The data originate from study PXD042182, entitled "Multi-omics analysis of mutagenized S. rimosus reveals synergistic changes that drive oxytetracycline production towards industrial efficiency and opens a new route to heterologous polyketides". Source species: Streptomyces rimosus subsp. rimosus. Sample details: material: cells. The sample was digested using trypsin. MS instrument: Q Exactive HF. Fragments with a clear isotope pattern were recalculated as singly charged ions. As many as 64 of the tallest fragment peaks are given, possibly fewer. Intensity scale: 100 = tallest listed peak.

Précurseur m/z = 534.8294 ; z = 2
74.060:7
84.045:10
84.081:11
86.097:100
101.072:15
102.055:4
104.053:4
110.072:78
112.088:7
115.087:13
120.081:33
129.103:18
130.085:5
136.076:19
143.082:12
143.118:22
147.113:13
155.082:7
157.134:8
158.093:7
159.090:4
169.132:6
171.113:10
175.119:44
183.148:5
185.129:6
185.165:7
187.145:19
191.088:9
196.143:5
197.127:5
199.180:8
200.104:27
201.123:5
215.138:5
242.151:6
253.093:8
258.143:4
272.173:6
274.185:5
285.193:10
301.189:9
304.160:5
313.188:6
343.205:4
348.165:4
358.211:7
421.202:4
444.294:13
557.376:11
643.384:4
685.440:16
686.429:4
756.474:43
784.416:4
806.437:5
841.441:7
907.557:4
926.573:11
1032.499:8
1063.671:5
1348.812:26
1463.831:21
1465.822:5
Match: AAGLAQIAVVR (99%)
Modified residues: none
Precursor error: -0.8 ppm
From protein: Acetyl-coenzyme A carboxylase carboxyl transferase subunits beta/alpha (accA3, A0ABY3ZGI5)
Residues: 134-144
Residues whose order the peaks leave open: A8-V9
Fragment assignments: 84.045 (Imm-Q-NH3), 86.097 (Imm-L/I), 101.072 (Imm-Q), 112.088 (Imm-R-NH3), 115.087 (a2), 143.082 (b2), 158.093 (y1-NH3), 175.119 (y1), 200.104 (b3), 242.151 (int. AGL), 274.185 (y2), 285.193 (a4), 313.188 (b4), 444.294 (y4), 557.376 (y5), 685.440 (y6), 756.474 (y7), 926.573 (y9)